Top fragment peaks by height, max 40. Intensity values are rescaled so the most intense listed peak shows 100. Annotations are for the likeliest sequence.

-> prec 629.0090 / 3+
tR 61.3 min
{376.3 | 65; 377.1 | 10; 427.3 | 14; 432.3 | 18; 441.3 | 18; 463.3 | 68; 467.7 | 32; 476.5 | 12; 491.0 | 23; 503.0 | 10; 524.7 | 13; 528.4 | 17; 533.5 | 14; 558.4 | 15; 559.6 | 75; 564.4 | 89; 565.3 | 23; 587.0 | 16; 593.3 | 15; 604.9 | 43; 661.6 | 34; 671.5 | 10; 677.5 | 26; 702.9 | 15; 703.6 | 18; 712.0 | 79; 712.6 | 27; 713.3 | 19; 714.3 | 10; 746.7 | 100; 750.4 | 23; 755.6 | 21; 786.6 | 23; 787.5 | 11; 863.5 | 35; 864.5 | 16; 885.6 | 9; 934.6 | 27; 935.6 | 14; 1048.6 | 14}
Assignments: y1 (376.3); y1 M+1 (377.1); y2 (463.3); b6^2 (467.7); y6^2 (476.5); b7^2 (524.7); y3 (564.4); y3 M+1 (565.3); b8^2 (604.9); b9^2 (661.6); y4 (677.5); b10-18^2 (702.9); b10^2 (712.0); y11^2 or b11-18^2 (746.7); b4 (750.4); b11^2 (755.6); b5 (863.5); b5 M+1 (864.5); b6 (934.6); b6 M+1 (935.6); b7 (1048.6)
Suggested sequence: (+229.16)-YDELLANC(+57.02)LTSK(+229.16) 0.99
Calculated mass: 1884.0068 Da
Error: -0.9 ppm
Backbone bonds with an ion: 8 of 11
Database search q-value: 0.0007
Protein's organism: Pelagomonas calceolata
Observed mass: 1884.005 Da
Residues whose order the peaks leave open: Y1-L4

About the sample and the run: The sample analysed here came from Pelagomonas calceolata. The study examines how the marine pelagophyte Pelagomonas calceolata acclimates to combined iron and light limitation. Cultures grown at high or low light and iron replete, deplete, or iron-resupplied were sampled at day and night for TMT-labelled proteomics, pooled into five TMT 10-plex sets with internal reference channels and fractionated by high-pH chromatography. Digestion enzyme: trypsin. Run on LTQ Orbitrap Velos, fragmented with CID. Fragment tolerance: 0.5 m/z.